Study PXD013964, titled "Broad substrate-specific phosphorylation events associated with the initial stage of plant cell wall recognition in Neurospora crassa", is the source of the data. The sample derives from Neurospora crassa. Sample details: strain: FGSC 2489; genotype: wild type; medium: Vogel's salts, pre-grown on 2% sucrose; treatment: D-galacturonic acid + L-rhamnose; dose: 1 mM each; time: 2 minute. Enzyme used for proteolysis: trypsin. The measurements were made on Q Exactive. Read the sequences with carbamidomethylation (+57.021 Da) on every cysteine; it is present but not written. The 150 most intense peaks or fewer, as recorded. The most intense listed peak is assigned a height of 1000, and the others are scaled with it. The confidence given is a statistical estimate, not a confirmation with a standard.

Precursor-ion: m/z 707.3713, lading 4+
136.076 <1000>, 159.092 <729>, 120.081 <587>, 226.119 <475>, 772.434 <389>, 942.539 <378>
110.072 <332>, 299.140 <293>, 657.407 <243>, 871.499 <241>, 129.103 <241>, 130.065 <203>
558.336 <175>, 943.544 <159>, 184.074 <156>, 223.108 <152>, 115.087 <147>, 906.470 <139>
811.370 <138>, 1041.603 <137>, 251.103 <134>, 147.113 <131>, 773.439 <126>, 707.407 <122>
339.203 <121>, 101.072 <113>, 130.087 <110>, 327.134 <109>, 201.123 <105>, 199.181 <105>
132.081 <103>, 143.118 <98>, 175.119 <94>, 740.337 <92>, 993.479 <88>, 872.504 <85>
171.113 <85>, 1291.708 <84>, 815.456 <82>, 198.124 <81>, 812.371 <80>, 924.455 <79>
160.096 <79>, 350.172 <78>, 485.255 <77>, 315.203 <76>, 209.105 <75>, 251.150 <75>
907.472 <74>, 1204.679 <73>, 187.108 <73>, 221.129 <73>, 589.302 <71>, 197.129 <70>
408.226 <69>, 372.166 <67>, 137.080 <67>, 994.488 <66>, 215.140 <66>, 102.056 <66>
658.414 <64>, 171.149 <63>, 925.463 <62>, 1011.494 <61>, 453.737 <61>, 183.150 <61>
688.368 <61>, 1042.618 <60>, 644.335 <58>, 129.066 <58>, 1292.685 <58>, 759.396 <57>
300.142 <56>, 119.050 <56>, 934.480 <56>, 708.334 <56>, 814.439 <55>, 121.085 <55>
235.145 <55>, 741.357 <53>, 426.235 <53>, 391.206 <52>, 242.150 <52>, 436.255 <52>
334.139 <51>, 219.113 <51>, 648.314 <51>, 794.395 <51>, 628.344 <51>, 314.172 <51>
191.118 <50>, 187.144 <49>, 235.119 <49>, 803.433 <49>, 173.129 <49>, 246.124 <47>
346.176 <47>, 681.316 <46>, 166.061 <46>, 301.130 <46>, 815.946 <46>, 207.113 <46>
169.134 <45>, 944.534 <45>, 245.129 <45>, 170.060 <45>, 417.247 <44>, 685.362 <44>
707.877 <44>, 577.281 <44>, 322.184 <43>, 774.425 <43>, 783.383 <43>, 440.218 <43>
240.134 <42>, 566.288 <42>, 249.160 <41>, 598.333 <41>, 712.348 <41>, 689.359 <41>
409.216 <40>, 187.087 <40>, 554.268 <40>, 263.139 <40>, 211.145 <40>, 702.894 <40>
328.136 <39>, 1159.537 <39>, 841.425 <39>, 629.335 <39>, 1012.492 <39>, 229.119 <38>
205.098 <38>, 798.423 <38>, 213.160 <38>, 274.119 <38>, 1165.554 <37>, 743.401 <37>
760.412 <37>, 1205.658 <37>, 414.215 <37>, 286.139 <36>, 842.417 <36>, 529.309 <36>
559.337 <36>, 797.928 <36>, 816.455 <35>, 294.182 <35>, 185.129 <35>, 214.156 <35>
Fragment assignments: 147.11 y1 +K, 315.20 y3 +PA, 558.34 y5 +SR, 657.41 y6 +V, 772.43 y7 +D, 871.50 y8 +V, 436.26 y8(2+), 942.54 y9 +A, 1041.60 y10 +V, 1204.68 y11 +Y, 1291.71 y12 +S, 702.89 y13(2+) +L, 815.46 y15(2+) +PQ, 327.13 b2 +YY, 440.22 b3 +L, 740.34 b5 +YH, 811.37 b6 +A, 924.46 b7 +L, 1011.49 b8 +S, 129.10 y1-H2O, 130.09 y1-NH3, 201.12 y2-NH3, 453.74 b7-H2O(2+), 993.48 b8-H2O, 759.40 b12-H2O(2+), 299.14 a2, 712.35 a5, 783.38 a6, 143.12 VA-CO internal, 171.11 VA internal, 185.13 AL internal, 187.11 VS internal, 198.12 PQ-CO internal, 209.11 HA internal, 214.16 QL-CO internal, 223.11 SY-CO internal, 226.12 PQ internal, 235.15 YV-CO internal, 242.15 QL internal, 246.12 SW-CO internal, 251.10 SY internal, 263.14 YV internal, 274.12 SW internal, 286.14 AVD internal, 301.13 YH internal, 314.17 VDV internal, 339.20 PQL internal, 350.17 SYV internal, 372.17 YHA internal, 414.22 LYH internal, 426.24 PQLS internal, 577.28 YLYH internal, 589.30 PQLSY internal, 688.37 PQLSYV internal, 101.07 imm. Q, 110.07 imm. H, 136.08 imm. Y, 159.09 imm. W, 137.08 imm. Y iso1, 160.10 imm. W iso1, 300.14 a2 iso1, 328.14 b2 iso1, 559.34 y5 iso1, 658.41 y6 iso1, 773.44 y7 iso1, 812.37 b6 iso1, 872.50 y8 iso1, 925.46 b7 iso1, 943.54 y9 iso1, 994.49 b8-H2O iso1, 1012.49 b8 iso1
Top hit: YYLYHALSWPQLSYVAVDVSRPAK
Estimated confidence: 99%
Other contenders: none close
Mods: none
Elemental formula: C135H196N32O35
Bonds covered: 18 of 23
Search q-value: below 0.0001
Observed mass: 2825.456 Da
Order taken from the database: Y4-H5, P10-Q11, S20-R21, P22-A23